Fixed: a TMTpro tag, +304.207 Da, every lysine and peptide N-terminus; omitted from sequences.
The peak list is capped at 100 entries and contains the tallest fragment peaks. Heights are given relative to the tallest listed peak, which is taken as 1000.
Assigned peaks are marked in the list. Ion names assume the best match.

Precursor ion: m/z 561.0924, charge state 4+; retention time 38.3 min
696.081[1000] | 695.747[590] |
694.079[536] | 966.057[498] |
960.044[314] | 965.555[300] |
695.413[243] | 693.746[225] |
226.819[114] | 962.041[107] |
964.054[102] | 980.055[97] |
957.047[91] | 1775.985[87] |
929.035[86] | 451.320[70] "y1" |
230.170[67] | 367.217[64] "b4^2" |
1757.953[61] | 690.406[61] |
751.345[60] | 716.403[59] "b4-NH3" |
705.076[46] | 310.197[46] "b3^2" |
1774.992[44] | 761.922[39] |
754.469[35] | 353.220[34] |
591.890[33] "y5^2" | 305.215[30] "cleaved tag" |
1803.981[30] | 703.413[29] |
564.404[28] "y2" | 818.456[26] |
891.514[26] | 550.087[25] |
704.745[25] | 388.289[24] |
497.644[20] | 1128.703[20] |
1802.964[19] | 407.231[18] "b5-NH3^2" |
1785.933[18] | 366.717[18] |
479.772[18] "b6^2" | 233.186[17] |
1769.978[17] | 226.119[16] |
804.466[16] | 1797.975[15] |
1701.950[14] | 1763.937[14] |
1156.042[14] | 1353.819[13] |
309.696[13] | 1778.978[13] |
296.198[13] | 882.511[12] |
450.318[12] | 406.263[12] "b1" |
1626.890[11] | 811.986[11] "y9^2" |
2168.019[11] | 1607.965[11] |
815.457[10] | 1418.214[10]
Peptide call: TGRNPQTGKEIK [90%]
Mods: only the fixed ones | Elemental formula: C79[13C]21H172N22[15N]6O28 | Calculated monoisotopic mass: 2240.3422 Da | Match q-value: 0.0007 | Observed mass: 2240.340 Da | Residues whose order the peaks leave open: G2-R3, P5-Q6, G8-E10

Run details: The protease here was trypsin. Data acquired on Orbitrap Fusion Lumos.